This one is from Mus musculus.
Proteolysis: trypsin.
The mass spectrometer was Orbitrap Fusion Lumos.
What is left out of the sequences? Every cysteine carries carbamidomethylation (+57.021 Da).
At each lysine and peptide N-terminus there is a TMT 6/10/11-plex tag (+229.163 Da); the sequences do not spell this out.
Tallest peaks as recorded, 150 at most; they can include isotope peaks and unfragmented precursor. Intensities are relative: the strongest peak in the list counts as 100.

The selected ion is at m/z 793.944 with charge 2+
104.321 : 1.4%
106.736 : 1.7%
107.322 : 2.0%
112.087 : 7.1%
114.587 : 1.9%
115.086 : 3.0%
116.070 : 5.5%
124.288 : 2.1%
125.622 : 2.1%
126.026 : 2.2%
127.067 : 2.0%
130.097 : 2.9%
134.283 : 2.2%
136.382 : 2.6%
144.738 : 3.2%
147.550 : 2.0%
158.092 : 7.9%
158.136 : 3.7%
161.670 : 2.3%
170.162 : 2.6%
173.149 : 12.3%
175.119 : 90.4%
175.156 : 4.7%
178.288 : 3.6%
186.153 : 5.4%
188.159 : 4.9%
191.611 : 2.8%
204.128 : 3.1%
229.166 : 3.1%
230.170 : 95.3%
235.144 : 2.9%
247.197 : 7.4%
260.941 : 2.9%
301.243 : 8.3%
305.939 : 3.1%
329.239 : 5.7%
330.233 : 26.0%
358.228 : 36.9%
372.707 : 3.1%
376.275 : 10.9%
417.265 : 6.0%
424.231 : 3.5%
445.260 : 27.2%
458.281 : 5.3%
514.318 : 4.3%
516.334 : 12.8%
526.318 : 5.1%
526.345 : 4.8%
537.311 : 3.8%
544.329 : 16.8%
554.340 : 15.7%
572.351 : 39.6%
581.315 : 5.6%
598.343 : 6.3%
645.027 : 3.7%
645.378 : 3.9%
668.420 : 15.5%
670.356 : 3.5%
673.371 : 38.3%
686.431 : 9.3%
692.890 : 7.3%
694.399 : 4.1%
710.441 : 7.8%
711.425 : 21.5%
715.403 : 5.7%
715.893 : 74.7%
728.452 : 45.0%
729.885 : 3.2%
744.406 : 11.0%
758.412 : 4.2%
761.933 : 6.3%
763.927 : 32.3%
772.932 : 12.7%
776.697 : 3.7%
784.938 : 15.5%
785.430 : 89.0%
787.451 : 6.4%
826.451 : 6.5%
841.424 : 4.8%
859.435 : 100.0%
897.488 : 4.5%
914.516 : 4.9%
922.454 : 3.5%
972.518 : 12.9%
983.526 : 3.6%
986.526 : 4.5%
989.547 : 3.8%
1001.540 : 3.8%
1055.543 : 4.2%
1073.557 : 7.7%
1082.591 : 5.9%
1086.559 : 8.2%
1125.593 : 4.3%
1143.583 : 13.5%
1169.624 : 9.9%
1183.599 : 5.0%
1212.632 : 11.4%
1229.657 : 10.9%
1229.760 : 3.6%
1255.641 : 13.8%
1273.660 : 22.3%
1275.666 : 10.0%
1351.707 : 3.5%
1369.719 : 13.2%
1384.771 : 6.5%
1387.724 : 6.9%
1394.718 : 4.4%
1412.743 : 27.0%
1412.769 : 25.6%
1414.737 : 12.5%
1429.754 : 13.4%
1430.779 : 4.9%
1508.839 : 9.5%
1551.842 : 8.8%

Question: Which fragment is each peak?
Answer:
175.119 → y1
728.452 → y6
914.516 → y8
1229.657 → y11
358.228 → b1
445.260 → b2
544.329 → b3
673.371 → b4
744.406 → b5
859.435 → b6
972.518 → b7
1086.559 → b8
1143.583 → b9
1412.769 → b11
158.092 → y1-NH3
598.343 → y5-NH3
711.425 → y6-NH3
826.451 → y7-NH3
897.488 → y8-NH3
1212.632 → y11-NH3
526.318 → b3-H2O
841.424 → b6-H2O
330.233 → a1
417.265 → a2
516.334 → a3
645.378 → a4
1384.771 → a11
784.938 → precursor-H2O^2
785.430 → precursor-NH3^2
112.087 → R-NH3 immonium
230.170 → intact tag

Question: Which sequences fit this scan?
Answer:
* QSVEADINGLRR, probability 0.99

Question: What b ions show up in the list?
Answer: b1, b2, b3, b4, b5, b6, b7, b8, b9 and b11.

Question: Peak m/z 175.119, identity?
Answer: The annotation at m/z 175.119 is y1, which stands for the last residue (R), charge 1+.

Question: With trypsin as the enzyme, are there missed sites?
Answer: 1, C-terminal to R11.